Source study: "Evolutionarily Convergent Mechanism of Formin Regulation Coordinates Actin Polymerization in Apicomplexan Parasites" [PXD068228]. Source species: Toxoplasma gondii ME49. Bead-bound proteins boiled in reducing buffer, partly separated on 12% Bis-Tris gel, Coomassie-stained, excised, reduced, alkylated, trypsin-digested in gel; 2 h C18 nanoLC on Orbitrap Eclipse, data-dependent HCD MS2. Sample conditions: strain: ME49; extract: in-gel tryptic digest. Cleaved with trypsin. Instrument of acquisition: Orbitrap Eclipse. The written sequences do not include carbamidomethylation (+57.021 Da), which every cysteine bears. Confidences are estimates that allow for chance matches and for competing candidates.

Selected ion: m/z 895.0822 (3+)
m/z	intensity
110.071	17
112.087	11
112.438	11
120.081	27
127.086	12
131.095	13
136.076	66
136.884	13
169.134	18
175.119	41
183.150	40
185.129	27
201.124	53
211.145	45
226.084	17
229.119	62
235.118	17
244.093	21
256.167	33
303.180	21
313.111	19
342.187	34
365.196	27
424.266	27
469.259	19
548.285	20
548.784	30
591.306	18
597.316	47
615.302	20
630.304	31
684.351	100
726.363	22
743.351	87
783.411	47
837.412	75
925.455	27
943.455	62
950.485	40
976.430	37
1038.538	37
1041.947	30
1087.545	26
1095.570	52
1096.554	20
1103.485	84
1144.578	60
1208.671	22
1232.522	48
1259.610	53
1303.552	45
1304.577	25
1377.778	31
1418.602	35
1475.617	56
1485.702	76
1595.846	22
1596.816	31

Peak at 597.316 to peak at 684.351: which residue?
The separation is 87.035, consistent with serine (S) at residue mass 87.032.

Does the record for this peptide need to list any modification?
Yes. Modification list: oxidation on M7.

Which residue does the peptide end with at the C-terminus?
Arginine (R)

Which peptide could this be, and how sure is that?
GPLRPEM(ox)QLGIGDAECCVSGAFFR
Match confidence: 99%
Other possibilities: -

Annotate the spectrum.
immonium R-NH3: 112.087
immonium F: 120.081
a2: 127.086
y1: 175.119
int GDA: 244.093
b4: 424.266
y3: 469.259
b10++: 548.285
y5: 597.316
y6: 684.351
b14++: 726.363
y7: 783.411
b8: 925.455
y8: 943.455
b9: 1038.538
b10: 1095.570
y9: 1103.485
y10: 1232.522
y11: 1303.552
y12: 1418.602
y13: 1475.617